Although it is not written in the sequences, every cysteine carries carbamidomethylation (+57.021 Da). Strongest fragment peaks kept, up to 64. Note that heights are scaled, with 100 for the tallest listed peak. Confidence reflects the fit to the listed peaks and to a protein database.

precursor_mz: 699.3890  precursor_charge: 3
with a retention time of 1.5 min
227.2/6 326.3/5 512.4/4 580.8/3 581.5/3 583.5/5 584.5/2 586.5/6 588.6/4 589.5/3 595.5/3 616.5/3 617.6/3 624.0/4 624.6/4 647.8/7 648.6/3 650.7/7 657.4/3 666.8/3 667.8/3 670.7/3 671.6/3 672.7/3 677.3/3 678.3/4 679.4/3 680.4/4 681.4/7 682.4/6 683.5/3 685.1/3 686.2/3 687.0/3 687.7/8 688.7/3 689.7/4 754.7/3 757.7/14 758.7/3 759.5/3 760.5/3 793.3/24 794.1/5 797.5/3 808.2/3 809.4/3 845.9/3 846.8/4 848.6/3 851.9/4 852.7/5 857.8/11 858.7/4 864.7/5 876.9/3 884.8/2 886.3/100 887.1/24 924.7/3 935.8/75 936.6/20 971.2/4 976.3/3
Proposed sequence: (+42.01)-LAVGEALTNIAATQIGDIKR
Probability: 35%
Close rivals: another sequence or form 65%
Precursor neutral mass: 2095.145 Da
Annotation: 227.2 = b2; 326.3 = b3; 512.4 = b5; 583.5 = b6; 584.5 = b6 iso1; 757.7 = y14^2+; 793.3 = y15^2+; 797.5 = b8; 857.8 = y16^2+; 886.3 = y17^2+; 935.8 = y18^2+

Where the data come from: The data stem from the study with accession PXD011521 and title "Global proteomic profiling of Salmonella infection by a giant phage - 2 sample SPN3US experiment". Digestion was done with trypsin. Measurements were performed with LTQ Orbitrap Velos as the instrument. Low-resolution MS/MS; allow 0.5 m/z on fragment masses.